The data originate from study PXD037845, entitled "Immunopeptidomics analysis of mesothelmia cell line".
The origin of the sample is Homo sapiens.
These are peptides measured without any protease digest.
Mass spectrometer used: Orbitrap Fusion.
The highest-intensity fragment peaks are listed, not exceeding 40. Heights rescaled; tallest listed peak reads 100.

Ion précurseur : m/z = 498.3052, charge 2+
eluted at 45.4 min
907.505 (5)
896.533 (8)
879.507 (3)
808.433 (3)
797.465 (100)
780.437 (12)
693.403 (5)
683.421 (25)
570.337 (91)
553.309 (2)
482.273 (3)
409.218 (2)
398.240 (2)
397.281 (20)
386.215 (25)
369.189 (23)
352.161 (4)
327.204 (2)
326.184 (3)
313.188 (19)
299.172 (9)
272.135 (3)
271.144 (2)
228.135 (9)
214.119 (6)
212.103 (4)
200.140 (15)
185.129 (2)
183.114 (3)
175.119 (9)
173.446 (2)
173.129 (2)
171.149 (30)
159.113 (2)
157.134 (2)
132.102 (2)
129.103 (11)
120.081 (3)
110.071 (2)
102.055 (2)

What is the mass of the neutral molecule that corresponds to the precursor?
Evaluating 2 × (m/z − 1.00728) gives 994.596 Da.

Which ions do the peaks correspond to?
175.119,y1
386.215,y3
570.337,y5
683.421,y6
797.465,y7
896.533,y8
313.188,b3
272.135,y2-NH3
369.189,y3-NH3
482.273,y4-NH3
553.309,y5-NH3
780.437,y7-NH3
879.507,y8-NH3
171.149,a2
157.134,internal IA-CO
185.129,internal IA
200.140,internal NI-CO
212.103,internal PN
214.119,internal VN
228.135,internal NI
299.172,internal NIA
327.204,internal VNI
398.240,internal VNIA

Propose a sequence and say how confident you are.
* VVNIALPNR: 0.99

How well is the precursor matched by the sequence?
The computed m/z is 498.3035; the error is therefore +3.5 ppm.

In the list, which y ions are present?
y1, y3, y5, y6, y7 and y8.

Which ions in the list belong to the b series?
b3.